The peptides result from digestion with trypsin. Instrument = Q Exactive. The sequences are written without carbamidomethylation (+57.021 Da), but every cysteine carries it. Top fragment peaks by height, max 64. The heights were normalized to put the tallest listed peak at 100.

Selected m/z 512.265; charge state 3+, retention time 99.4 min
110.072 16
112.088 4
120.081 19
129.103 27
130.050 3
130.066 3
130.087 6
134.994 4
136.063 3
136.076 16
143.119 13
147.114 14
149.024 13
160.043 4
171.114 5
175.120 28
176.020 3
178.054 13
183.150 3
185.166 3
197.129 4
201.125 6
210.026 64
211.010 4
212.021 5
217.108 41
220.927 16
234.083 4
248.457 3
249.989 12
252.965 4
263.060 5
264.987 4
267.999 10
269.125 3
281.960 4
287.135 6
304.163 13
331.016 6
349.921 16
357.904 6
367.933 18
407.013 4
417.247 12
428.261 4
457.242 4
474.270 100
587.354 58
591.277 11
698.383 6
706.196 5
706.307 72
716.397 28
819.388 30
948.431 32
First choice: KGEFEDIEIGIER
Probability: 99%
Chemical formula: C67H107N17O24
Calculated mass: 1533.7675 Da
Share of listed intensity explained: 54%
Cleavages seen: 8 of 12
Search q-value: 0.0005
Precursor neutral mass: 1533.773 Da
Order not shown by the fragments: K1-E5
Ion assignments:
110.072 16 none
112.088 4 immonium R-NH3
120.081 19 immonium F
129.103 27 none
130.050 3 none
130.066 3 none
130.087 6 none
134.994 4 none
136.063 3 none
136.076 16 none
143.119 13 int. IG-CO
147.114 14 none
149.024 13 none
160.043 4 none
171.114 5 int. IG
175.120 28 y1
176.020 3 none
178.054 13 none
183.150 3 none
185.166 3 none
197.129 4 none
201.125 6 none
210.026 64 none
211.010 4 none
212.021 5 none
217.108 41 none
220.927 16 none
234.083 4 none
248.457 3 none
249.989 12 none
252.965 4 none
263.060 5 none
264.987 4 none
267.999 10 none
269.125 3 none
281.960 4 none
287.135 6 y2-NH3
304.163 13 y2
331.016 6 none
349.921 16 none
357.904 6 none
367.933 18 none
407.013 4 none
417.247 12 y3
428.261 4 none
457.242 4 y4-NH3
474.270 100 y4
587.354 58 y5
591.277 11 b5
698.383 6 y6-H2O
706.196 5 none
706.307 72 b6
716.397 28 y6
819.388 30 b7
948.431 32 b8